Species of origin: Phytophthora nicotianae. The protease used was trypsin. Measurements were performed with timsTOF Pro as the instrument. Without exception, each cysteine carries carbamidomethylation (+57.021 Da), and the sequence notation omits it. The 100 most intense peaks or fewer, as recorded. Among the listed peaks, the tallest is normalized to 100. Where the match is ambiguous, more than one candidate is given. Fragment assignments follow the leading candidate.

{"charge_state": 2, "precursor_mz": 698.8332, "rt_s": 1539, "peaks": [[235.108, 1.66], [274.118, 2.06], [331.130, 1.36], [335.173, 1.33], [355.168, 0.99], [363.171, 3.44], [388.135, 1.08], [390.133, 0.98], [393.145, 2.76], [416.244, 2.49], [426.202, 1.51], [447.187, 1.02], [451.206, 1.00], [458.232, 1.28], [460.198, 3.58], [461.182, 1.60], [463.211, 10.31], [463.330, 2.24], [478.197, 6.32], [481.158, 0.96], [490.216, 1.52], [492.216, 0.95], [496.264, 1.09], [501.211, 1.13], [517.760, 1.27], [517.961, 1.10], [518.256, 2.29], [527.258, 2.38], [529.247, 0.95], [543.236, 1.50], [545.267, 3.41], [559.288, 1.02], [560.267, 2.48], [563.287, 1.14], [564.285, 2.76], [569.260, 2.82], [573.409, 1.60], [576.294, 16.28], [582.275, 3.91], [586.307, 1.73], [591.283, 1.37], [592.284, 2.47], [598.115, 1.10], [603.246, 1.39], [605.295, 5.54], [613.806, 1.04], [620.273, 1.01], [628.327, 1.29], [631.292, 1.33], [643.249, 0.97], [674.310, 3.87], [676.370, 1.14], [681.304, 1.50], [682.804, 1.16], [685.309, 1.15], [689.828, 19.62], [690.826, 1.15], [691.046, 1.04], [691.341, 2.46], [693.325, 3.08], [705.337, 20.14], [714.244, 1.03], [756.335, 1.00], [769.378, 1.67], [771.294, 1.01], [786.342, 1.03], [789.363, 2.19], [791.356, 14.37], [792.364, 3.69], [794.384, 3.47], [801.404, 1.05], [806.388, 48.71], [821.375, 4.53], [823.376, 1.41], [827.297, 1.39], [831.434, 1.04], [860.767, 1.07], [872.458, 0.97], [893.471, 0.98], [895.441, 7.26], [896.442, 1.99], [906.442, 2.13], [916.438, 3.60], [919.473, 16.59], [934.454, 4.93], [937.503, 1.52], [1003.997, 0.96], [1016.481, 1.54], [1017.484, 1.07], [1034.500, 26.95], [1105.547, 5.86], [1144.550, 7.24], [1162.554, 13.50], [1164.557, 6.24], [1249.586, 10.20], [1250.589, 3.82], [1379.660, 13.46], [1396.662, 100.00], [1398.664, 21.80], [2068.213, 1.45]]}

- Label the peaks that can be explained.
  235.108 [b2]; 274.118 [b3-H2O]; 335.173 [a4]; 363.171 [b4]; 463.211 [y3]; 478.197 [b5]; 517.760 [y8²⁺]; 563.287 [a6]; 576.294 [y4]; 591.283 [b6]; 674.310 [b7-H2O]; 689.828 [prec-H2O²⁺]; 705.337 [y5]; 789.363 [y6-NH3]; 806.388 [y6]; 821.375 [b8]; 916.438 [b9-H2O]; 919.473 [y7]; 934.454 [b9]; 1016.481 [y8-H2O]; 1017.484 [y8-H2O isotope]; 1034.500 [y8]; 1105.547 [y9]; 1144.550 [y10-H2O]; 1162.554 [y10]; 1249.586 [y11]; 1250.589 [y11 isotope]; 1396.662 [prec]

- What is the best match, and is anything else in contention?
  1) FSGADLTEICQR (very strong)

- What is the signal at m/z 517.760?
  At m/z 517.760 the ion is y8²⁺, which denotes the last 8 residues (DLTEICQR), charge 2+.